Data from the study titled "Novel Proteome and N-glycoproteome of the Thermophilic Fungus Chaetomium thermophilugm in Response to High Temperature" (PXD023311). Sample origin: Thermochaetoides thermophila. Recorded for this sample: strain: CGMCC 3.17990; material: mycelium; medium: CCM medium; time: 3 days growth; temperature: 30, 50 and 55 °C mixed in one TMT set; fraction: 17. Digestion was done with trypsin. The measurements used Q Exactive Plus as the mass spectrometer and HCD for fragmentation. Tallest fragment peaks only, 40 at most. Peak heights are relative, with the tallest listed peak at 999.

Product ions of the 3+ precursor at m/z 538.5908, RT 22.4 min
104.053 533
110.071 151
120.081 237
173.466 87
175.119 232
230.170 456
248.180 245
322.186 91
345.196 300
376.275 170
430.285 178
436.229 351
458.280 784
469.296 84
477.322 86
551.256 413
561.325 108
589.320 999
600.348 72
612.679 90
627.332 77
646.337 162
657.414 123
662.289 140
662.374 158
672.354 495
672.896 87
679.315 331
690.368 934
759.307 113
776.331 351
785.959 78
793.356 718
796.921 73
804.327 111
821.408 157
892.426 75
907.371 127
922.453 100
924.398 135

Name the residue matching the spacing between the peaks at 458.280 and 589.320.
The match is methionine (M): gap 131.040, residue mass 131.040.

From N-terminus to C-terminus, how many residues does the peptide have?
A total of 11 residues.

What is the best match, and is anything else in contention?
[TMT6plex]-DIMTMNQDNFR
Est. probability: 0.99

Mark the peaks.
104.053 → Imm-M
120.081 → Imm-F
175.119 → y1
230.170 → intact tag
322.186 → y2
345.196 → b1
430.285 → a2
436.229 → y3
458.280 → b2
551.256 → y4
561.325 → a3
589.320 → b3
662.289 → y5-NH3
662.374 → a4
672.354 → b4-H2O
679.315 → y5
690.368 → b4
776.331 → y6-NH3
793.356 → y6
821.408 → b5
907.371 → y7-NH3
924.398 → y7

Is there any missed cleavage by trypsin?
No, none.

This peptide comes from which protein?
Phosphoketolase-like protein (CTHT_0017250, G0S2H5, Chaetomium thermophilum), residues 425 to 435.

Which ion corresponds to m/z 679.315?
That's y5 at m/z 679.315, in other words the last 5 residues (QDNFR), charge 1+.